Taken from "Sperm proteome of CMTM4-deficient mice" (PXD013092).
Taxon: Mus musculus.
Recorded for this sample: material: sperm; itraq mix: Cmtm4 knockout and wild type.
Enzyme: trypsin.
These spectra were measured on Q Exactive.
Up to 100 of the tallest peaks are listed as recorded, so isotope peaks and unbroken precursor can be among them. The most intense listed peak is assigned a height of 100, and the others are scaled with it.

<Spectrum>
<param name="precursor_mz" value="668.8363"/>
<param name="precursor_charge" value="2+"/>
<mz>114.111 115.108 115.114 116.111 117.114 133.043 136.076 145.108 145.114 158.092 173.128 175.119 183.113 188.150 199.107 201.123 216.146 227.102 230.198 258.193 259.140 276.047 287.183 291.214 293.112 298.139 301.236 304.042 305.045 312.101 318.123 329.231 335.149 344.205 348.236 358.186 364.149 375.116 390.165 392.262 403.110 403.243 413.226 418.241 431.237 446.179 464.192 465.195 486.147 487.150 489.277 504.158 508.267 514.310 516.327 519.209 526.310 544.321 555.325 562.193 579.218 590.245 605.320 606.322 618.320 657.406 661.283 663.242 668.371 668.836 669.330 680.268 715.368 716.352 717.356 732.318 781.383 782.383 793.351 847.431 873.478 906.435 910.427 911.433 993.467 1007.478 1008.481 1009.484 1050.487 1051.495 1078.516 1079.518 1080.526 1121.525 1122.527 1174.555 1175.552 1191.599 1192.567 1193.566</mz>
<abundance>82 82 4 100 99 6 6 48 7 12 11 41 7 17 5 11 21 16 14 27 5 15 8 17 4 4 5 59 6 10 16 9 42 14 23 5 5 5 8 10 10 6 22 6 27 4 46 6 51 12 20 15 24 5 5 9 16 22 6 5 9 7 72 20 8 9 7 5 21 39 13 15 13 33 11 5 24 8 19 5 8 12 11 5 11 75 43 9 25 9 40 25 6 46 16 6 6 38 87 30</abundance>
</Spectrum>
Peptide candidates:
* (itraq4)-AAGSLLTDEC(cam)R	99%
PTMs: an iTRAQ 4-plex tag on the N-terminus and carbamidomethylation on C10
Molecular formula: C51[13C]3H93N16[15N]O20S
Explained intensity: 48%
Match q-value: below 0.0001
Protein match: ADP-ribose glycohydrolase MACROD1 (Macrod1, Q922B1)
Organism: Mus musculus
Precursor neutral mass: 1335.658 Da
Peak identities:
114.111,reporter ion
115.108,reporter ion
115.114,reporter ion
116.111,reporter ion
117.114,reporter ion
133.043,C(cam) immonium
145.108,whole tag
158.092,y1-NH3
175.119,y1
188.150,a1
216.146,b1
287.183,b2
318.123,y2-NH3
335.149,y2
344.205,b3
403.243,a4
413.226,b4-H2O
431.237,b4
446.179,y3-H2O
464.192,y3
465.195,y3 13C
516.327,a5
526.310,b5-H2O
544.321,b5
562.193,y4-NH3
579.218,y4
657.406,b6
663.242,y5-NH3
668.836,prec^2
680.268,y5
793.351,y6
873.478,b8
906.435,y7
993.467,y8
1050.487,y9
1051.495,y9 13C
1121.525,y10
1122.527,y10 13C